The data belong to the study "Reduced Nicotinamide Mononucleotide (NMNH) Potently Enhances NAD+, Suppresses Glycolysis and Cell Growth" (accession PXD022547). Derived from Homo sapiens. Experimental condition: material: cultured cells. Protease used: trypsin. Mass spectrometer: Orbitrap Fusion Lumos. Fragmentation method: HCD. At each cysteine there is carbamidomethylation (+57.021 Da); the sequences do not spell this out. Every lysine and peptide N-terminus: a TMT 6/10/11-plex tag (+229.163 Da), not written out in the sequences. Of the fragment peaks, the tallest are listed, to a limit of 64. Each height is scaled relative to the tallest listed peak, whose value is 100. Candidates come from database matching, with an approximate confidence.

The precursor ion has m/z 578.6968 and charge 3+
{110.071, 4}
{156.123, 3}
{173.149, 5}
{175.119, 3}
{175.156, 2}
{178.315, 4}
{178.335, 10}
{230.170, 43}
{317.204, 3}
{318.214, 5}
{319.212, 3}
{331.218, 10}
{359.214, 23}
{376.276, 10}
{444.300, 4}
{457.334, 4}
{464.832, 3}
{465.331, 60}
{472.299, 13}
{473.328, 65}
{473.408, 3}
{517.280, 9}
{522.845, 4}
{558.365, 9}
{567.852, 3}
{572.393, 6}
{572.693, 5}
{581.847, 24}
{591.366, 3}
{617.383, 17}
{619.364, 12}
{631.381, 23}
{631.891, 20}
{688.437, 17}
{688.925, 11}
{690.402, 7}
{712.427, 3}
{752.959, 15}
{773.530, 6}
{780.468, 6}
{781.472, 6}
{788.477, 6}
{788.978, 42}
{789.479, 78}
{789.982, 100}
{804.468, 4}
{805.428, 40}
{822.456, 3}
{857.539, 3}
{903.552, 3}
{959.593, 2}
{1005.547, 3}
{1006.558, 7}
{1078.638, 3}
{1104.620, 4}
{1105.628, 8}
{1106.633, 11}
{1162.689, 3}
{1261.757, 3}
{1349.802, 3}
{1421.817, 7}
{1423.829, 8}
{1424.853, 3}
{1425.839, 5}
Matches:
#1 ELFADKVPK (secure, 99%)
PTMs: only the fixed ones; Formula: C73[13C]12H139N14[15N]3O20; Monoisotopic mass: 1733.0696 Da; Mass error: -0.6 ppm; Explained intensity: 49%; Cleavages seen: 8 of 8; Species: Homo sapiens; Observed mass: 1733.069 Da; Cleavage: one end was not made by the enzyme; Stretches of unproven order: none
Identified fragments:
{110.071, 4} = n/a
{156.123, 3} = n/a
{173.149, 5} = n/a
{175.119, 3} = n/a
{175.156, 2} = n/a
{178.315, 4} = n/a
{178.335, 10} = n/a
{230.170, 43} = cleaved tag
{317.204, 3} = n/a
{318.214, 5} = n/a
{319.212, 3} = n/a
{331.218, 10} = a1
{359.214, 23} = b1
{376.276, 10} = y1
{444.300, 4} = a2
{457.334, 4} = int. KV
{464.832, 3} = n/a
{465.331, 60} = y4^2
{472.299, 13} = b2
{473.328, 65} = y2
{473.408, 3} = n/a
{517.280, 9} = n/a
{522.845, 4} = y5^2
{558.365, 9} = y6^2
{567.852, 3} = n/a
{572.393, 6} = y3
{572.693, 5} = precursor-H2O^3
{581.847, 24} = b6^2
{591.366, 3} = a3
{617.383, 17} = n/a
{619.364, 12} = b3
{631.381, 23} = b7^2
{631.891, 20} = y7^2
{688.437, 17} = y8^2
{688.925, 11} = n/a
{690.402, 7} = b4
{712.427, 3} = n/a
{752.959, 15} = n/a
{773.530, 6} = n/a
{780.468, 6} = n/a
{781.472, 6} = n/a
{788.477, 6} = n/a
{788.978, 42} = n/a
{789.479, 78} = n/a
{789.982, 100} = n/a
{804.468, 4} = n/a
{805.428, 40} = b5
{822.456, 3} = n/a
{857.539, 3} = n/a
{903.552, 3} = n/a
{959.593, 2} = n/a
{1005.547, 3} = n/a
{1006.558, 7} = n/a
{1078.638, 3} = n/a
{1104.620, 4} = n/a
{1105.628, 8} = n/a
{1106.633, 11} = n/a
{1162.689, 3} = b6
{1261.757, 3} = b7
{1349.802, 3} = n/a
{1421.817, 7} = n/a
{1423.829, 8} = n/a
{1424.853, 3} = n/a
{1425.839, 5} = n/a